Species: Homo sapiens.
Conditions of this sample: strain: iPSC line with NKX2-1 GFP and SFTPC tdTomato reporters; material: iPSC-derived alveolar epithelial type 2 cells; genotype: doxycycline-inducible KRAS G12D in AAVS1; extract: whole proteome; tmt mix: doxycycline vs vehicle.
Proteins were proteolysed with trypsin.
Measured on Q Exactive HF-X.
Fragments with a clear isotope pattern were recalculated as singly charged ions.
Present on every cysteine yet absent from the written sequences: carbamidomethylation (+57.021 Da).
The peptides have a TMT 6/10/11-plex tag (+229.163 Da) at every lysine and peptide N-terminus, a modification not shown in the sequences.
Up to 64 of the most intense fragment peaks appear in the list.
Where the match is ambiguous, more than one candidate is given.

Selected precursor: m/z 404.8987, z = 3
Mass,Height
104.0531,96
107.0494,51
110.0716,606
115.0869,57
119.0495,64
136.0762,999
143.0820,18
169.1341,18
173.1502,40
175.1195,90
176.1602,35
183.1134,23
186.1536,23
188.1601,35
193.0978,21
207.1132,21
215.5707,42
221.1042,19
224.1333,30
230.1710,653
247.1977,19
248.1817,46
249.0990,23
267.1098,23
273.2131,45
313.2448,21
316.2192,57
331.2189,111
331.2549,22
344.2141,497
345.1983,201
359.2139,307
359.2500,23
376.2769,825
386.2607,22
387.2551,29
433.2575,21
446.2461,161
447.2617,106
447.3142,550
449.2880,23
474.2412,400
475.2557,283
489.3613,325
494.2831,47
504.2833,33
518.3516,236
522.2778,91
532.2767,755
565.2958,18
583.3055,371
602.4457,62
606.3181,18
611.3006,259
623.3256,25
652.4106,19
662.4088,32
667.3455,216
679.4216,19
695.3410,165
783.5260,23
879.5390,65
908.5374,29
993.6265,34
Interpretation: NMGYAAK
Confidence in the match: firm, 99%
Also possible: -
Modifications: only the fixed ones
Formula: C48[13C]8H91N11[15N]2O14S
Theoretical neutral mass: 1211.6738 Da
Error: +0.4 ppm
Bonds covered: 6 of 6
Precursor neutral mass: 1211.674 Da
Stretches of unproven order: none
Annotation:
136.08,immonium Y
376.28,y1
532.28,b3
230.17,intact tag
447.31,y2
344.21,b1
475.26,b2
518.35,y3
667.35,a4
695.34,b4
447.26,a2
104.05,immonium M
115.09,internal AA-CO
316.22,a1
504.28,a3
359.25,y1-NH3
143.08,internal AA